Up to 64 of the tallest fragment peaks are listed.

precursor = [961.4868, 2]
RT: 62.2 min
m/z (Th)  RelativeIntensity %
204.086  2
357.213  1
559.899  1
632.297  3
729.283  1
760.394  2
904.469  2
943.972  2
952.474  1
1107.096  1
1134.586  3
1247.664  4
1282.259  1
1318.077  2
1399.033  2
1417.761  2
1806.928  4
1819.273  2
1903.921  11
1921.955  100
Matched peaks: 632.297 is y5; 760.394 is y6 +K; 1134.586 is y9 +NFI; 1247.664 is y10 +I; 1417.761 is y12 +GL; 1806.928 is y16; 952.474 is prec-H2O++; 1921.955 is prec
Peptide candidates:
#1 DSSTNGLINFIKQEREA - 90%
Calculated mass: 1920.9541 Da
Error: +2.6 ppm
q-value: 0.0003
From protein: Glucose-6-phosphate isomerase (GPI, Q3ZBD7)
Measured neutral mass: 1920.959 Da

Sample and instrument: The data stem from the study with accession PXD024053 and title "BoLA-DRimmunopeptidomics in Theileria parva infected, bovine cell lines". This one is from Bos taurus. Cell lysis, BoLA-I depletion then BoLA-DR immunoaffinity capture (ILA-21), acid elution, RP-HPLC fractionation with odd/even pooling; nanoLC-MS/MS on PepMap C18, HCD top20 on Orbitrap Fusion Lumos or Q Exactive HF-X. No digest: the peptides were measured without adding a protease.